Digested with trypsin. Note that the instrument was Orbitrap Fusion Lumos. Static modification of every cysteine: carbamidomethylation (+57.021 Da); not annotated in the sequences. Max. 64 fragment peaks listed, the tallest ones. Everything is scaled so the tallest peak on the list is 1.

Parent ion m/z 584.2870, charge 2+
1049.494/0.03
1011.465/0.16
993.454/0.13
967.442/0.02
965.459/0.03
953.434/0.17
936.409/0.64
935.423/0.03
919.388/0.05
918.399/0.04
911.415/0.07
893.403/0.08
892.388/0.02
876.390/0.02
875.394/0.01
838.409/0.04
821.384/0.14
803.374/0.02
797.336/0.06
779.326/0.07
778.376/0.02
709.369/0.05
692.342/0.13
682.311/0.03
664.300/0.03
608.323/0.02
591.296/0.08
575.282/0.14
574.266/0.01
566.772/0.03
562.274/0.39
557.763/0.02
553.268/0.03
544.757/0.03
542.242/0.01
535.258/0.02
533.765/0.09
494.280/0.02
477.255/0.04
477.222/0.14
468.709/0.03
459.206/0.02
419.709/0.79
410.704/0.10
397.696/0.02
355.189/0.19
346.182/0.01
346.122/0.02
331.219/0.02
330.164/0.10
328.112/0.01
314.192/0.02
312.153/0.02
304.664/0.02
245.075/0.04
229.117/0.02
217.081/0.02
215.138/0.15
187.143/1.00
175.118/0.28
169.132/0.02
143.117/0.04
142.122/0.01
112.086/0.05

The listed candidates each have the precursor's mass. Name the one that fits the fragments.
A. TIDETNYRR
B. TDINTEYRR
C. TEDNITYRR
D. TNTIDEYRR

Candidate A: TIDETNYRR. How many b and y ions does each candidate match? 16 for A, 9 for B, 6 for C and 5 for D.

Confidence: high, 99%
Ion assignments: {"175.118": "y1", "331.219": "y2", "494.280": "y3", "608.323": "y4", "304.664": "y4++", "709.369": "y5", "355.189": "y5++", "838.409": "y6", "419.709": "y6++", "953.434": "y7", "477.222": "y7++", "533.765": "y8++", "215.138": "b2", "330.164": "b3", "459.206": "b4", "993.454": "b8", "314.192": "y2-NH3", "477.255": "y3-NH3", "591.296": "y4-NH3", "692.342": "y5-NH3", "346.182": "y5-H2O++", "821.384": "y6-NH3", "410.704": "y6-H2O++", "935.423": "y7-H2O", "936.409": "y7-NH3", "468.709": "y7-NH3++", "1049.494": "y8-NH3", "312.153": "b3-H2O", "542.242": "b5-H2O", "187.143": "a2", "965.459": "a8", "575.282": "precursor-H2O++", "217.081": "internal DE-CO", "229.117": "internal ID", "245.075": "internal DE", "328.112": "internal DET-H2O", "346.122": "internal DET", "535.258": "internal TNYR", "112.086": "immonium R-NH3"}